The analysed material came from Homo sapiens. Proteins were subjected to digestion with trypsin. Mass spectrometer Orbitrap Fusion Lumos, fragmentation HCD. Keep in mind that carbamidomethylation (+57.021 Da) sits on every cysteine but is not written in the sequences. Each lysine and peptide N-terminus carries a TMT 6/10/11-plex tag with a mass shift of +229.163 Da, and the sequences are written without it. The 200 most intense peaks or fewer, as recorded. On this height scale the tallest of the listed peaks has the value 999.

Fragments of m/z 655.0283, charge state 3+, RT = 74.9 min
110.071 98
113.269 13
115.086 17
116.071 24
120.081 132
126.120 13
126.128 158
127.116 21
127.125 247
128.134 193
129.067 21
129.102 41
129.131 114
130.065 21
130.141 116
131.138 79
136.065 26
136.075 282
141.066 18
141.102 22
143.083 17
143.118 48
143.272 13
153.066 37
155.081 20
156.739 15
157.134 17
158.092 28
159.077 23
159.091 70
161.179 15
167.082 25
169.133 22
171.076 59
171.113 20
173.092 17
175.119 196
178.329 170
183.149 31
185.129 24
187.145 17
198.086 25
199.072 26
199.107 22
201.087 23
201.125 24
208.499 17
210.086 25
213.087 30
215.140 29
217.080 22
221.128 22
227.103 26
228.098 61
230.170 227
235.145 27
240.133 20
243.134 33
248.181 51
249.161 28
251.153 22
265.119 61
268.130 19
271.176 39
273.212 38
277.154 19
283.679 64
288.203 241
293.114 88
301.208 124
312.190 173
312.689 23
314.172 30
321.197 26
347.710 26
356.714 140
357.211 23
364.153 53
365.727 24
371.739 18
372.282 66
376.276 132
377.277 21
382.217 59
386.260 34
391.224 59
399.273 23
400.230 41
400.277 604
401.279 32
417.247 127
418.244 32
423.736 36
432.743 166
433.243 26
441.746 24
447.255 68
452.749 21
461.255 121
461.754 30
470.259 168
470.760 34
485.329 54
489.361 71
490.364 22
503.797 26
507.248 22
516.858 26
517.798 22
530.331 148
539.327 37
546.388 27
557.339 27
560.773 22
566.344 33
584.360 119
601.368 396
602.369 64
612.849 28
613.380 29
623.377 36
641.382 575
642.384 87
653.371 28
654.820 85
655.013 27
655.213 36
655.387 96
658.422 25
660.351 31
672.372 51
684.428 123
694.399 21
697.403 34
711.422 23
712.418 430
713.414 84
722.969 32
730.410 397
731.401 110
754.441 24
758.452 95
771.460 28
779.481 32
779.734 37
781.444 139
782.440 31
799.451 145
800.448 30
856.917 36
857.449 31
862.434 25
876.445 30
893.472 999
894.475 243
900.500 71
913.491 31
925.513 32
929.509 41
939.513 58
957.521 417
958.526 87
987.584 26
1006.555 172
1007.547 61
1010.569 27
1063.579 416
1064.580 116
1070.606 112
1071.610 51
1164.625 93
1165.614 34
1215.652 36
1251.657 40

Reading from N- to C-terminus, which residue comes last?
Arginine, R.

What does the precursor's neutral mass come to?
Multiplying (m/z − 1.00728) by 3 gives a neutral mass of 1962.063 Da.

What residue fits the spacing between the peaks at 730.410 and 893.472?
They sit 163.062 apart, and that matches tyrosine (Y) (residue mass 163.063).

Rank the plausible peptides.
AVPSGASTGIYEALELR - 99%

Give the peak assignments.
126.12 tag reporter | 126.13 tag reporter | 127.13 tag reporter | 128.13 tag reporter | 129.07 internal-GA | 129.13 tag reporter | 130.14 tag reporter | 131.14 tag reporter | 136.08 imm. Y | 141.07 internal-AS-H2O | 143.12 internal-GI-CO | 157.13 internal-AL-CO | 158.09 y1-NH3 | 159.08 internal-AS | 171.11 internal-GI | 173.09 internal-EA-CO | 175.12 y1 | 185.13 internal-AL | 201.09 internal-EA | 215.14 internal-LE-CO | 230.17 intact tag | 243.13 internal-LE | 249.16 internal-IY-CO | 265.12 internal-YE-CO | 271.18 y2-NH3 | 273.21 a1 | 277.15 internal-IY | 288.20 y2 | 293.11 internal-YE | 301.21 b1 | 314.17 internal-EAL | 364.15 internal-YEA | 372.28 a2 | 400.28 b2 | 401.28 b2 13C | 417.25 y3 | 530.33 y4 | 566.34 b4-H2O | 584.36 b4 | 601.37 y5 | 602.37 y5 13C | 623.38 b5-H2O | 641.38 b5 | 642.38 b5 13C | 684.43 a6 | 712.42 b6 | 730.41 y6 | 771.46 a7 | 781.44 b7-H2O | 782.44 b7-H2O 13C | 799.45 b7 | 800.45 b7 13C | 876.45 y7-NH3 | 893.47 y7 | 894.48 y7 13C | 900.50 b8 | 939.51 b9-H2O | 957.52 b9 | 958.53 b9 13C | 1006.56 y8 | 1063.58 y9 | 1064.58 y9 13C | 1070.61 b10 | 1071.61 b10 13C | 1164.63 y10 | 1215.65 b11-H2O | 1251.66 y11

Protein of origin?
Gamma-enolase (ENO2, P09104), residues 34 to 50; it is shared, with other genes numbering 2.

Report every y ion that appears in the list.
y1, y2, y3, y4, y5, y6, y7, y8, y9, y10 and y11.